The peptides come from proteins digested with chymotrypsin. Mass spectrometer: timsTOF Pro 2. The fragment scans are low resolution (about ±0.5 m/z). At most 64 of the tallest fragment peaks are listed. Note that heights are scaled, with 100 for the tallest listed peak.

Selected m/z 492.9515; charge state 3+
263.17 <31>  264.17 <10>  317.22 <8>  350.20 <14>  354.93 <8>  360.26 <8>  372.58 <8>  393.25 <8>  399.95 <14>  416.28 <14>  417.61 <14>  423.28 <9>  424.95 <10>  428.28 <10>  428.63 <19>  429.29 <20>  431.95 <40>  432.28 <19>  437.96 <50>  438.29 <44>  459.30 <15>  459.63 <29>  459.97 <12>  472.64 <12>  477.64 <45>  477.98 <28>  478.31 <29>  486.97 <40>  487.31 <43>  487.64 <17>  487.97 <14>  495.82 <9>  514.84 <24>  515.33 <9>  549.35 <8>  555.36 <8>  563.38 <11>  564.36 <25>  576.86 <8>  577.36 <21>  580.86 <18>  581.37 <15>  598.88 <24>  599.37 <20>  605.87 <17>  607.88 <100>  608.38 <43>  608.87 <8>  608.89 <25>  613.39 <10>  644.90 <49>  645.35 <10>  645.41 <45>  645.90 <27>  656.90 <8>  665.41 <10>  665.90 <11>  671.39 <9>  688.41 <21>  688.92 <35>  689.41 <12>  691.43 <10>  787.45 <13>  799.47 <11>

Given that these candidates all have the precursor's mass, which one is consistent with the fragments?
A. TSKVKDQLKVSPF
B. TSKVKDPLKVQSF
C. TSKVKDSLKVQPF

The answer is A. The counts of b and y ions that match are 12 for A, 6 for B and 7 for C.

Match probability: 99%
Peak annotations:
ion	m/z
y2	263.17
b3	317.22
y3	350.20
b4	416.28
b12+++	437.96
prec-H2O+++	487.31
b9++	514.84
b10++	564.36
y5	577.36
y10++	580.86
b11++	607.88
y11++	644.90
y12++	688.41
b7	787.45